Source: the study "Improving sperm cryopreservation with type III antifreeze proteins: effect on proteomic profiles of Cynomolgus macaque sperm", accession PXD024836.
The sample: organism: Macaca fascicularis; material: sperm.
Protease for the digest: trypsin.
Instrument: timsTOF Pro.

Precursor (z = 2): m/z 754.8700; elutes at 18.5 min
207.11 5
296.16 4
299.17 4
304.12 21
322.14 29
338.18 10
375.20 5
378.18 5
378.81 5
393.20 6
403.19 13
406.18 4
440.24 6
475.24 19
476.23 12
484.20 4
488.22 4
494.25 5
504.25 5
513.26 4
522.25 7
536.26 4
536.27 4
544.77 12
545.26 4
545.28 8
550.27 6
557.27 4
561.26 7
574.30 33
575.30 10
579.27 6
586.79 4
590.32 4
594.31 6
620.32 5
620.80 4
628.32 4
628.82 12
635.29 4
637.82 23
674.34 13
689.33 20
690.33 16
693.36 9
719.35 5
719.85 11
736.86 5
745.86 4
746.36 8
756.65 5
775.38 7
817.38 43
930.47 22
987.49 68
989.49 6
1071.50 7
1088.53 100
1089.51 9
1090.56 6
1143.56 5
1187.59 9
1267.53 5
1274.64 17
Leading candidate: AYSVTGLQDVHYR
Match probability: 0.99
PTMs: none
Chemical formula: C67H101N19O21
Theoretical neutral mass: 1507.7419 Da
Mass error: -10.9 ppm
Matched intensity: 72%
Cleavages seen: 11 of 12
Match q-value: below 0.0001
Neutral mass: 1507.725 Da
Peptide ends: one end was not made by the enzyme
Order taken from the database: Y12-R13
Fragment ions:
207.11 5 a(2)
296.16 4 ?
299.17 4 ?
304.12 21 b(3)-H2O
322.14 29 b(3)
338.18 10 y(2)
375.20 5 ?
378.18 5 ?
378.81 5 ?
393.20 6 ?
403.19 13 b(4)-H2O
406.18 4 ?
440.24 6 ?
475.24 19 y(3)
476.23 12 ?
484.20 4 ?
488.22 4 ?
494.25 5 y(8) 2+
504.25 5 ?
513.26 4 ?
522.25 7 b(5)
536.26 4 y(9)-NH3 2+
536.27 4 ?
544.77 12 y(9) 2+
545.26 4 ?
545.28 8 ?
550.27 6 ?
557.27 4 y(4)-NH3
561.26 7 b(6)-H2O
574.30 33 y(4)
575.30 10 ?
579.27 6 b(6)
586.79 4 ?
590.32 4 ?
594.31 6 y(10) 2+
620.32 5 ?
620.80 4 ?
628.32 4 ?
628.82 12 y(11)-H2O 2+
635.29 4 ?
637.82 23 y(11) 2+
674.34 13 b(7)-H2O
689.33 20 y(5)
690.33 16 ?
693.36 9 ?
719.35 5 y(12) 2+
719.85 11 ?
736.86 5 ?
745.86 4 prec-H2O 2+
746.36 8 prec-NH3 2+
756.65 5 ?
775.38 7 ?
817.38 43 y(6)
930.47 22 y(7)
987.49 68 y(8)
989.49 6 ?
1071.50 7 y(9)-NH3
1088.53 100 y(9)
1089.51 9 ?
1090.56 6 ?
1143.56 5 ?
1187.59 9 y(10)
1267.53 5 ?
1274.64 17 y(11)